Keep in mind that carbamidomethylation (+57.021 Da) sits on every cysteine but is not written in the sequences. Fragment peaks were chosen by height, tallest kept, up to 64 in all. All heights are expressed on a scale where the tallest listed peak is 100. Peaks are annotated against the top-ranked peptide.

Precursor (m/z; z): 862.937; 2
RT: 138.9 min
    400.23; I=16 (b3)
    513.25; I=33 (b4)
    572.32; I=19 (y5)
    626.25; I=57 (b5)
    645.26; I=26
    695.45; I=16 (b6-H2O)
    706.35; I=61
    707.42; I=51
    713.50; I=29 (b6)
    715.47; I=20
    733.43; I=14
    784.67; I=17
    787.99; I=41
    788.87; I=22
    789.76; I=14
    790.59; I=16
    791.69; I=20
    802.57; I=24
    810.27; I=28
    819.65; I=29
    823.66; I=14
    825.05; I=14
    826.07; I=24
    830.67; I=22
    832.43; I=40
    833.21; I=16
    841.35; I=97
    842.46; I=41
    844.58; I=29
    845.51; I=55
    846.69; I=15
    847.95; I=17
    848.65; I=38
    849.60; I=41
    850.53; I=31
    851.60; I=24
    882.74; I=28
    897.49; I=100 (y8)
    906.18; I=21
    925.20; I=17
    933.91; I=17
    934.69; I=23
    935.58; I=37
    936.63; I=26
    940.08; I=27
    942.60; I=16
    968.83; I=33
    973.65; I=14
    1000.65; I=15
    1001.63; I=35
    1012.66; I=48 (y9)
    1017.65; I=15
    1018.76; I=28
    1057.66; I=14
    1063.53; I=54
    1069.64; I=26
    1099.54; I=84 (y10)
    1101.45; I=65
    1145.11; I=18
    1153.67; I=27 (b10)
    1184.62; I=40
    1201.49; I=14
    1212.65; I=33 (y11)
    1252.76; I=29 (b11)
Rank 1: [+43.0058]-LNELLSDPEVVNDPK
P(correct): 75%
Neutral mass: 1723.859 Da

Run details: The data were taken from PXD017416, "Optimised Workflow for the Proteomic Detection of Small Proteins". The biological material was derived from Bacillus subtilis subsp. subtilis str. 168. Recorded for this sample: strain: 168 trp+; material: cells; extract: Lys-C digest; method: LTQ Orbitrap Elite, CID. Fragmentation | CID. Expect fragment mass errors of up to 0.5 m/z.